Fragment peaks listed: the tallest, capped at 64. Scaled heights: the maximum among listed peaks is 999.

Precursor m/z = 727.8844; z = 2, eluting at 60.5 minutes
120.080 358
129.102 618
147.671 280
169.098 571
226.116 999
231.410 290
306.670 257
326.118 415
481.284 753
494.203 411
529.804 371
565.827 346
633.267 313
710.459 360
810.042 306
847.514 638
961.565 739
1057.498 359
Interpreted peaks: 326.118: y2 +FC[Carbamidomethyl], 494.203: y4 +PA, 710.459: b6, 847.514: b7 +H, 961.565: b8 +N, 481.284: b8^2+, 529.804: b9^2+ +P, 169.098: internal-PA, 120.080: imm F
Call: VRVELLHNPAFC[Carbamidomethyl]
Certainty: probable
PTMs: carbamidomethylation on C12 | Formula: C65H103N19O17S | Calculated monoisotopic mass: 1453.7500 Da | Precursor error: +2.9 ppm | Intensity explained: 55% | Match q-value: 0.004 | Species: Homo sapiens | Cleavage: one end was not made by the enzyme

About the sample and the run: organism=Homo sapiens. Recorded for this sample: material: hemodialysis membrane eluate; clinical group: end stage renal disease; treatment: hemodialysis; extract: chaotropic buffer elution; time: day 5; method: Orbitrap Exploris 480 with FAIMS. The proteins had been digested by trypsin. Ion dissociation was performed by HCD.